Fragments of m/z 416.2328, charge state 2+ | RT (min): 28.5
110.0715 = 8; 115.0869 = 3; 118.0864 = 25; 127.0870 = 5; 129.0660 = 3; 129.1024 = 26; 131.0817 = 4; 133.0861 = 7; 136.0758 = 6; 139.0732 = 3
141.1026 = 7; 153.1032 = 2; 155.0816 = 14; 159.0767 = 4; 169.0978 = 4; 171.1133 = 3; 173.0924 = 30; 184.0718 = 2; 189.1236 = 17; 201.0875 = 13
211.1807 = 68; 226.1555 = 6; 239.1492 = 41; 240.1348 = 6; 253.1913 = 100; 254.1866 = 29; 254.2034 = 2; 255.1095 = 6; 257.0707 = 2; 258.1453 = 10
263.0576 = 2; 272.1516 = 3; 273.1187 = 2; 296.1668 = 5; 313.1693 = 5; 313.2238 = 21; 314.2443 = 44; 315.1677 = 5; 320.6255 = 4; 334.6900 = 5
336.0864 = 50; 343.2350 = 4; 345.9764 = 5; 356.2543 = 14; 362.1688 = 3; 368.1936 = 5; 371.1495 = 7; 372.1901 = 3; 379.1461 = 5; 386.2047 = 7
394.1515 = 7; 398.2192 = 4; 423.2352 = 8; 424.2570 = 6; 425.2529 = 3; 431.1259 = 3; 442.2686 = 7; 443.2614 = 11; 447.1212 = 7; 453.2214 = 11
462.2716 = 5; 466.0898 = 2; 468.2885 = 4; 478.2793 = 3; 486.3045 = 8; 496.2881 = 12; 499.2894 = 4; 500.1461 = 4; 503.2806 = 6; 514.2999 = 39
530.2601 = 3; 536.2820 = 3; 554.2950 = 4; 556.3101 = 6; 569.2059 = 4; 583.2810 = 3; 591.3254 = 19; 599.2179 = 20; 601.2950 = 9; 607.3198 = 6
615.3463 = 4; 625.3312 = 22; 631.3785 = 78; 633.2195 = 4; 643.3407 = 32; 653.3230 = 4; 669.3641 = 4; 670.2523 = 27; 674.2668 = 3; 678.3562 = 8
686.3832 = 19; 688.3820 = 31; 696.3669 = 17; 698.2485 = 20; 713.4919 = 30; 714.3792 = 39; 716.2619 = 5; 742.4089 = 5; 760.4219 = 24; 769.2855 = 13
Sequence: AEKLGGSAV
Certainty: 0.99
Runners-up: none close
Mods: none
Precursor mass error: +1.5 ppm
Share of listed intensity explained: 30%
Cleavages seen: 8 of 8
Assigned peaks:
| m/z | ion |
|---|---|
| 118.0864 | y1 |
| 171.1133 | y2-H2O |
| 173.0924 | a2 |
| 189.1236 | y2 |
| 201.0875 | b2 |
| 258.1453 | y3-H2O |
| 273.1187 | internal GGSA |
| 313.1693 | b7-H2O^2 |
| 315.1677 | y4-H2O |
| 372.1901 | y5-H2O |
| 424.2570 | b4-H2O |
| 442.2686 | b4 |
| 499.2894 | b5 |
| 503.2806 | y6 |
| 556.3101 | b6 |
| 615.3463 | a7 |
| 625.3312 | b7-H2O |
| 631.3785 | y7 |
| 643.3407 | b7 |
| 686.3832 | a8 |
| 696.3669 | b8-H2O |
| 714.3792 | b8 |
| 742.4089 | y8-H2O |
| 760.4219 | y8 |

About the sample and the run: Organism of origin: Homo sapiens. The sample: material: primary tumor tissue (large intestine); clinical group: mucinous adenocarcinoma; extract: HLA class I peptides (W6/32 immunoprecipitation). Note that the peptides were measured with no protease digestion. What were the spectra measured on? Orbitrap Ascend.